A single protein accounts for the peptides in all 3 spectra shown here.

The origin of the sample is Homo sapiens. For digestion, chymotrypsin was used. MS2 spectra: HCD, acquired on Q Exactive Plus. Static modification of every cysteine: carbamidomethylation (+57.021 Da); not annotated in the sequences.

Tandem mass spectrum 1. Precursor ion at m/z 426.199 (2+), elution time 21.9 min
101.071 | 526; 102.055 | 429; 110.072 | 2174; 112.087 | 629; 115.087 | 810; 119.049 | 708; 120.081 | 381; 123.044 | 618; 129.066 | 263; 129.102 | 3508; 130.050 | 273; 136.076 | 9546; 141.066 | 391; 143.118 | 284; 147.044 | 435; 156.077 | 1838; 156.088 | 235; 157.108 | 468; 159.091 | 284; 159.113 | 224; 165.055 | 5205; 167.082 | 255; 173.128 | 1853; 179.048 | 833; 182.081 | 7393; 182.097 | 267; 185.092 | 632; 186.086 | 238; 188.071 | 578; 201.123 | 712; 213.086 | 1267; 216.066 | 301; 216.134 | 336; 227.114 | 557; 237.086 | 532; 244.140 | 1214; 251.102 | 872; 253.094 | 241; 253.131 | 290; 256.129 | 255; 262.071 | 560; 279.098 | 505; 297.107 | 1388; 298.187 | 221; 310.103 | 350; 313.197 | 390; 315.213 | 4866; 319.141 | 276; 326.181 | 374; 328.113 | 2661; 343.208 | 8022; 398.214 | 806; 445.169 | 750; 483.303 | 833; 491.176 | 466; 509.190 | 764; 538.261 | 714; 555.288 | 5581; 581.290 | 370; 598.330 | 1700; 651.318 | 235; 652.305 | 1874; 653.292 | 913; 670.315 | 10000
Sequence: RSVPDDY, very high
Ion assignments: imm. R-NH3 = 112.087, imm. Y = 136.076, y1 = 182.081, internal PD-CO = 185.092, internal PD = 213.086, b2-NH3 = 227.114, b2 = 244.140, y2-H2O = 279.098, y2 = 297.107, a3 = 315.213, b3-NH3 = 326.181, internal PDD = 328.113, b3 = 343.208, y4-H2O = 491.176, y4 = 509.190, b5-NH3 = 538.261, b5 = 555.288, b6-H2O = 652.305, b6-NH3 = 653.292, b6 = 670.315

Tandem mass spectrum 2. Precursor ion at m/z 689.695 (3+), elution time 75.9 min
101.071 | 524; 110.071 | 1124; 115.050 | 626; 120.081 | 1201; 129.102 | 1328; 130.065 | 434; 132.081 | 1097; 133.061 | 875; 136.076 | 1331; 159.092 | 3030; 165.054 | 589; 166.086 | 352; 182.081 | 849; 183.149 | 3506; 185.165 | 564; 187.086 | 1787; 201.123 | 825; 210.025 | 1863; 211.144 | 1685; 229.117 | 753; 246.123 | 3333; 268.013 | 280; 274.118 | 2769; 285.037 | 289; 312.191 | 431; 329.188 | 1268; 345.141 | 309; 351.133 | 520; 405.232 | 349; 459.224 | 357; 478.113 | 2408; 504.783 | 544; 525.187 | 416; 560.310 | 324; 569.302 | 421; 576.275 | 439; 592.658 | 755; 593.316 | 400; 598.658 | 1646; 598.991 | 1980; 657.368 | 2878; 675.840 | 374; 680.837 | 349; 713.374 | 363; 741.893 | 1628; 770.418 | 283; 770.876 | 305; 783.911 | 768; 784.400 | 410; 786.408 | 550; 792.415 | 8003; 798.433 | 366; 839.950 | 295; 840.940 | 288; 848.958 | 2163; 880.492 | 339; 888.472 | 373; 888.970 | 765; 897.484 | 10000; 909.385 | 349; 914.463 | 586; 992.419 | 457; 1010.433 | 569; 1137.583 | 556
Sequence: SWPITGGRNLAQEPSQRGL, very high
Ion assignments: imm. Q = 101.071, internal GG = 115.050, imm. W = 159.092, internal PI-CO = 183.149, internal PI = 211.144, a2 = 246.123, b2 = 274.118, internal PIT = 312.191, y6^2+ = 329.188, y5 = 560.310, y17^3+ = 598.658, y17^3+ isotope = 598.991, y6 = 657.368, y13^2+ = 713.374, y14^2+ = 741.893, y15-NH3^2+ = 783.911, y7 = 786.408, y15^2+ = 792.415, y16-H2O^2+ = 839.950, y16^2+ = 848.958, y17-H2O^2+ = 888.472, y17-NH3^2+ = 888.970, y17^2+ = 897.484, y8 = 914.463

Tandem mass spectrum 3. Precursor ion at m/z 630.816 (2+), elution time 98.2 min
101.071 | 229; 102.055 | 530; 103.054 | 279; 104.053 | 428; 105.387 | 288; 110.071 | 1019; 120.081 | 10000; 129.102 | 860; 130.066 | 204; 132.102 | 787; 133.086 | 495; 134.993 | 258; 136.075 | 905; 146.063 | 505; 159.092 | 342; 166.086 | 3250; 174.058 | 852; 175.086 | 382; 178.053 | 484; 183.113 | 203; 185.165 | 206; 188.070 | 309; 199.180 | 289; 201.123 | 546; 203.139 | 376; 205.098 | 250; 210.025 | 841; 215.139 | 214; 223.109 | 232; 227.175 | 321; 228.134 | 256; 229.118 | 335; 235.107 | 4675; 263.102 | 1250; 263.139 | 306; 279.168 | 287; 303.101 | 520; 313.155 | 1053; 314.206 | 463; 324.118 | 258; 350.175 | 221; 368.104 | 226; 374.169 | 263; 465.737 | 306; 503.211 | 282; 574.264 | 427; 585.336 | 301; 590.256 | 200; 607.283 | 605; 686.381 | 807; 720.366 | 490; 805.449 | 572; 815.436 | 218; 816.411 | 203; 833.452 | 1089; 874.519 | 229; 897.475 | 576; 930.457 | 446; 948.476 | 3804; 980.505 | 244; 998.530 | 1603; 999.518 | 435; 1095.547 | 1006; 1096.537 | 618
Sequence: DFTSRIIDFF, very high
Ion assignments: imm. F = 120.081, y1 = 166.086, internal II-CO = 199.180, internal ID-CO = 201.123, internal II = 227.175, internal ID = 229.118, a2 = 235.107, b2 = 263.102, y2 = 313.155, b8-H2O^2+ = 465.737, b5-NH3 = 590.256, b5 = 607.283, b6 = 720.366, b7-H2O = 815.436, b7 = 833.452, y7 = 897.475, b8 = 948.476, y8 = 998.530, b9 = 1095.547

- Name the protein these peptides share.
  Lethal(2) giant larvae protein homolog 1 (LLGL1, Q15334).

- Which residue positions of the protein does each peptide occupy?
  RSVPDDY (183-189), DFTSRIIDFF (335-344), SWPITGGRNLAQEPSQRGL (429-447).

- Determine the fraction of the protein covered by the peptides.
  Of the 1064 residues in the protein, the peptides cover 36, or 3%.